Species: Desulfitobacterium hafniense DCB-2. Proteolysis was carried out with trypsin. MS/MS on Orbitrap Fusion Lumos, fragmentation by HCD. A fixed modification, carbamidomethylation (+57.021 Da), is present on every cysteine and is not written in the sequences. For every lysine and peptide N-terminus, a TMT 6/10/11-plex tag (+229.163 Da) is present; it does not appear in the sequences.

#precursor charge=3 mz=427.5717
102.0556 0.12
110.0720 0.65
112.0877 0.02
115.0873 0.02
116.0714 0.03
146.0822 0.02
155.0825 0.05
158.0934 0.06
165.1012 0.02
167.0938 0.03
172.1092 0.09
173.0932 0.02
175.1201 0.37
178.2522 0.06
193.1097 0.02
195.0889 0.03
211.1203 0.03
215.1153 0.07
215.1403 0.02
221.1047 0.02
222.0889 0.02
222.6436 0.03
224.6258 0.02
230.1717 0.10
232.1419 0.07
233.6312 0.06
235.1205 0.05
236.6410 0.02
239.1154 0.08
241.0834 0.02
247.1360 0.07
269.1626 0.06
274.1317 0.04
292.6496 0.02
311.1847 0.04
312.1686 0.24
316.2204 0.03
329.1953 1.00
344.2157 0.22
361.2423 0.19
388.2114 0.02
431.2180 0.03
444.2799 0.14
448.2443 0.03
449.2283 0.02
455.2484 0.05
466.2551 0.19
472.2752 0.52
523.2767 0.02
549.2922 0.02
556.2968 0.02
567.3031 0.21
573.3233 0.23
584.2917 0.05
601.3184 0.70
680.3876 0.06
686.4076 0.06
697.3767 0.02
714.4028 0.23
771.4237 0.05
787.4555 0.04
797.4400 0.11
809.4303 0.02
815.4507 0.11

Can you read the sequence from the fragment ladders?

The neutral mass of the precursor (m/z 427.5717, 3+) is 1279.693 Da.

y series, C-terminal residue first, counted from water plus a proton (19.018):
y1 175.1201: +156.1023 = R
y2 232.1419: +57.0218 = G
y3 329.1953: +97.0534 = P
y4 466.2551: +137.0598 = H
y5 567.3031: +101.0480 = T
y6 680.3876: +113.0845 = L/I
y7 809.4303: +129.0427 = E
End of the y ladder to MH+: 471.27 = a gap (could be E + L/I, or N + Q, after taking off the terminal +229.16, in either order)

b series, read from the N-terminus, beginning at a proton (1.007):
b1 344.2157: +343.2084 = N with the terminal +229.16
b2 472.2752: +128.0595 = Q
b3 601.3184: +129.0432 = E
b4 714.4028: +113.0844 = L/I
b5 815.4507: +101.0479 = T

The peptide that matches is NQELTHPGR, with a calculated mass of 1279.684 Da. Note that the steps do not separate L from I.

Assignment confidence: very strong
Identified fragments: 102.0556 [E immonium], 110.0720 [H immonium], 112.0877 [R-NH3 immonium], 155.0825 [int PG], 158.0934 [y1-NH3], 165.1012 [y3++], 175.1201 [y1], 211.1203 [int TH-CO], 215.1153 [y2-NH3], 215.1403 [int LT], 221.1047 [int TH-H2O], 230.1717 [intact tag], 232.1419 [y2], 233.6312 [y4++], 235.1205 [int HP], 239.1154 [int TH], 311.1847 [y3-H2O], 312.1686 [y3-NH3], 316.2204 [a1], 329.1953 [y3], 344.2157 [b1], 444.2799 [a2], 448.2443 [y4-H2O], 449.2283 [y4-NH3], 455.2484 [b2-NH3], 466.2551 [y4], 472.2752 [b2], 549.2922 [y5-H2O], 567.3031 [y5], 573.3233 [a3], 584.2917 [b3-NH3], 601.3184 [b3], 680.3876 [y6], 686.4076 [a4], 697.3767 [b4-NH3], 714.4028 [b4], 787.4555 [a5], 797.4400 [b5-H2O], 809.4303 [y7], 815.4507 [b5]